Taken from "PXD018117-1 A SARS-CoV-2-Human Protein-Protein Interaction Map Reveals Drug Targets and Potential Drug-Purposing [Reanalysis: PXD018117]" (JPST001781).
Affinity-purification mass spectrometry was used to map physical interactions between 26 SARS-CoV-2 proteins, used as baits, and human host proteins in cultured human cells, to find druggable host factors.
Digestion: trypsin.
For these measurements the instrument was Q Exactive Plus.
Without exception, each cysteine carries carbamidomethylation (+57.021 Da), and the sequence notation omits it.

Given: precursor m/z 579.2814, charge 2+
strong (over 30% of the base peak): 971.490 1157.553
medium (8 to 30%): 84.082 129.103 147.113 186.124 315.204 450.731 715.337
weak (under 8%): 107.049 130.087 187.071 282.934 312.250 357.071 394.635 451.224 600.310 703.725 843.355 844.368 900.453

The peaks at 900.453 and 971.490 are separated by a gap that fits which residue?
A difference of 71.037 is observed; it matches alanine (A), residue mass 71.037.

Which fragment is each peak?
147.113 y_1 +K | 315.204 y_3 +PA | 600.310 y_6 +GNN | 715.337 y_7 +D | 900.453 y_9 +GK | 450.731 y_9++ | 971.490 y_10 +A | 187.071 b_2 +AD | 843.355 b_9 | 129.103 y_1-H2O | 130.087 y_1-NH3 | 1157.553 parent | 186.124 int. GK | 84.082 imm K-NH3

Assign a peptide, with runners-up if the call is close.
1) ADAGKDGNNPAK	confident

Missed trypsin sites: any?
The count is 1, after K5.

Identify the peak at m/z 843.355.
The signal at m/z 843.355 corresponds to b_9, namely the first 9 residues (ADAGKDGNN), charge 1+.